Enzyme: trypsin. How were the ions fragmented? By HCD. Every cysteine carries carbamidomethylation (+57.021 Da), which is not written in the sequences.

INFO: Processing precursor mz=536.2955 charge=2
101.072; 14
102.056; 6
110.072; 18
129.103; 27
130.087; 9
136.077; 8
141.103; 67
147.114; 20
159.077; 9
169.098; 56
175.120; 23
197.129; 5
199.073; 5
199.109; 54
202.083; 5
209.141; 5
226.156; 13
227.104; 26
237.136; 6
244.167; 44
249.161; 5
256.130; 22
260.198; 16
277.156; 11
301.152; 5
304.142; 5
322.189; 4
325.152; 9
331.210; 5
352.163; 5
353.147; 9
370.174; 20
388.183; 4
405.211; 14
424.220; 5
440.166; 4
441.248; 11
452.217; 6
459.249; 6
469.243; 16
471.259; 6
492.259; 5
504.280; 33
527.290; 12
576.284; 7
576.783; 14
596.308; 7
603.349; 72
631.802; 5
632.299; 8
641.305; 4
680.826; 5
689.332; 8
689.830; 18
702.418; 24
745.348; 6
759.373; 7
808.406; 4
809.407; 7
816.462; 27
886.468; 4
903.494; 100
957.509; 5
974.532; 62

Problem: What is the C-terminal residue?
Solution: Arginine, R.

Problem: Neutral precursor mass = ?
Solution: By the relation M = (m/z − 1.00728) × 2, M is 1070.576 Da.

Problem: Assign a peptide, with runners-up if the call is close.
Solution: PASNVVVTER
Estimated probability: 0.99

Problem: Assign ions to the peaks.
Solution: 175.120 = y1, 405.211 = y3, 504.280 = y4, 603.349 = y5, 702.418 = y6, 816.462 = y7, 903.494 = y8, 974.532 = y9, 169.098 = b2, 256.130 = b3, 370.174 = b4, 469.243 = b5, 388.183 = y3-NH3, 886.468 = y8-NH3, 957.509 = y9-NH3, 352.163 = b4-H2O, 353.147 = b4-NH3, 452.217 = b5-NH3, 141.103 = a2, 441.248 = a5, 527.290 = parent-H2O++, 159.077 = internal AS, 202.083 = internal SN, 301.152 = internal SNV, 102.056 = immonium E

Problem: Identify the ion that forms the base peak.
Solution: The ion at m/z 903.494 is y8, corresponding to the last 8 residues (SNVVVTER), charge 1+.

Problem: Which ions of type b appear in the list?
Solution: b2, b3, b4 and b5.

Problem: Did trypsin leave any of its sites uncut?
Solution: None.